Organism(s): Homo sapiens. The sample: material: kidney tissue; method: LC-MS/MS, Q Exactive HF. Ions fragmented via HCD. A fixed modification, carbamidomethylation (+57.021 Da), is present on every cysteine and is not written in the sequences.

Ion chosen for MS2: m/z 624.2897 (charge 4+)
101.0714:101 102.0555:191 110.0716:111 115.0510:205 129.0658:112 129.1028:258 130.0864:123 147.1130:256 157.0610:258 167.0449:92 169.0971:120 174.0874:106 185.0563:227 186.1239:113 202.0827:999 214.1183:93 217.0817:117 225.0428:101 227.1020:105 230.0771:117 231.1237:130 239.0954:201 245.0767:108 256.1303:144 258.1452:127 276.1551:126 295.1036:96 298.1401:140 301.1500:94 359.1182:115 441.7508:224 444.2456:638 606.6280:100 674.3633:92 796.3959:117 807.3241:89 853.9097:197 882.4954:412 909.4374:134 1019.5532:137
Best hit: SNVNDEQDDEAEKHPEVLPAEK at M+1
Match probability: 0.85
Runners-up: none close
Molecular formula: C103H161N29O43
Monoisotopic mass: 2492.1303 Da
Explained intensity: 79%
Cleavages seen: 10 of 21
Peak assignments: Q immonium 101.07 | E immonium 102.06 | H immonium 110.07 | y1-H2O 129.10 | y1-NH3 130.09 | y1 147.11 | internal-PA 169.10 | a2 174.09 | b2-NH3 185.06 | internal-NV-CO 186.12 | b2 202.08 | internal-NV 214.12 | internal-DE-CO 217.08 | internal-PE 227.10 | internal-ND 230.08 | internal-DE 245.08 | y2-H2O 258.15 | y2 276.16 | internal-PAE 298.14 | b3 301.15 | internal-NDE 359.12 | y8++ 441.75 | y4 444.25 | y12++ 674.36 | y14++ 796.40 | y15++ 853.91 | y8 882.50 | y16-NH3++ 909.44 | y9 1019.55